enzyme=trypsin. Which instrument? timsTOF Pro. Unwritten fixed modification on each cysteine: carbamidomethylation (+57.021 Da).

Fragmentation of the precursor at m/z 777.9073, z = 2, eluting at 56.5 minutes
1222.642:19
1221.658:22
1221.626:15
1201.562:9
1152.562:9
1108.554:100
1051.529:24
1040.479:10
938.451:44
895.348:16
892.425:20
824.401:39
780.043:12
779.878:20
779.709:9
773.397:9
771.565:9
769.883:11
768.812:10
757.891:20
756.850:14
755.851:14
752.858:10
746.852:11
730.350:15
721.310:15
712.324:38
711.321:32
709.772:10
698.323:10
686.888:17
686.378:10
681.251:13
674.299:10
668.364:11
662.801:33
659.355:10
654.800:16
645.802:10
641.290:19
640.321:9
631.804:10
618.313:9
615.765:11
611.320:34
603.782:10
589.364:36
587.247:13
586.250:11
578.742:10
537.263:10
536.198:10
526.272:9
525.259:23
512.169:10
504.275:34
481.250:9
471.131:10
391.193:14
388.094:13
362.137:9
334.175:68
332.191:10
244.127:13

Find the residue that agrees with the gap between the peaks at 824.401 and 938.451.
The spacing comes out at 114.050. That corresponds to asparagine (N), residue mass 114.043.

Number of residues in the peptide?
Number of residues: 15.

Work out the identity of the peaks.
{"1108.554": "y(11)", "334.175": "b(3)", "938.451": "y(9)", "824.401": "y(8)", "611.320": "y(12)²⁺", "504.275": "b(5)", "711.321": "y(7)", "1051.529": "y(10)", "525.259": "y(5)", "1221.658": "y(12)", "659.355": "y(13)-NH3²⁺", "526.272": "y(10)²⁺"}

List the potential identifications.
GYLLGINLGEGSYAK [very high]